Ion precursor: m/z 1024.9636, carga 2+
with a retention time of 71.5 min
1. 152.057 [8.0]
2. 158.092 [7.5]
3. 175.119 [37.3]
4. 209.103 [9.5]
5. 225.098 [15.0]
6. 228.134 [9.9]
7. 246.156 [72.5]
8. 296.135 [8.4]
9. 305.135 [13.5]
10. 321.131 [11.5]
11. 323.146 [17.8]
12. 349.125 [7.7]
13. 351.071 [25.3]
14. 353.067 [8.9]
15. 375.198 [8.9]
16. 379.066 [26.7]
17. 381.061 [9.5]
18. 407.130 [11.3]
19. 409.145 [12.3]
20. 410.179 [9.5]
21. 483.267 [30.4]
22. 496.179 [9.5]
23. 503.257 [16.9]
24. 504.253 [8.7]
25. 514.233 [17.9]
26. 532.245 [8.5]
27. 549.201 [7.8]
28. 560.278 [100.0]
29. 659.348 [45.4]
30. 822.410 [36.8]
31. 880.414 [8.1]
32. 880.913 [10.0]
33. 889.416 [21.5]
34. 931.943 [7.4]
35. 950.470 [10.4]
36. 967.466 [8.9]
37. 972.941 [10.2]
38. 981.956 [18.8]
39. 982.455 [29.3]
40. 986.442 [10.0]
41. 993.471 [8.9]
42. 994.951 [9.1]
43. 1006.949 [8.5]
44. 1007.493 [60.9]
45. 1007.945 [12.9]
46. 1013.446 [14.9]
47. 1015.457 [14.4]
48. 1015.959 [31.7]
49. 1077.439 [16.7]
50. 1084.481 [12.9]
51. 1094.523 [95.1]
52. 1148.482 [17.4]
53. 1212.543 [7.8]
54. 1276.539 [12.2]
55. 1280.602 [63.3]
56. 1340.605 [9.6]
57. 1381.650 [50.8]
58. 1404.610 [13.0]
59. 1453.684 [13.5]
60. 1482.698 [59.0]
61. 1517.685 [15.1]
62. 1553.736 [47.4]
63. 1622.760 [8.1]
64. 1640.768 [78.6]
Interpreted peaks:
| m/z | ion |
|---|---|
| 175.119 | y1+ |
| 483.267 | y5+ |
| 1077.439 | y11+ |
| 1148.482 | y12+ |
| 1276.539 | y13+ |
| 1404.610 | y14+ |
| 1517.685 | y15+ |
| 532.245 | b5+ |
| 158.092 | y1-NH3+ |
| 1013.446 | y11-CH4SO+ |
| 1084.481 | y12-CH4SO+ |
| 1212.543 | y13-CH4SO+ |
| 1340.605 | y14-CH4SO+ |
| 1453.684 | y15-CH4SO+ |
| 514.233 | b5-H2O+ |
| 1015.959 | p-H2O++ |
Match: TPM[Oxidation]SVLQQAGGSMM[Oxidation]DGPGPR, uncertain or TPM[Oxidation]SVLQQAGGSM[Oxidation]MDGPGPR, uncertain
The peaks do not settle the modification site.
Source protein: Serine/arginine repetitive matrix protein 2 (SRRM2, Q9UQ35)
Species: Homo sapiens
Measured neutral mass: 2047.913 Da

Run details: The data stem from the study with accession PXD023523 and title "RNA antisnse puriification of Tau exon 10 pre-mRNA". The specimen is from Homo sapiens. Experimental condition: strain: SH-SY5Y; material: cells; genotype: stably expressing Tau minigene; treatment: Tau minigene pre-mRNA probe pull-down; extract: RNA antisense purification after UV crosslinking. Digestion enzyme: trypsin. Recorded with HCD fragmentation (instrument: Q Exactive HF).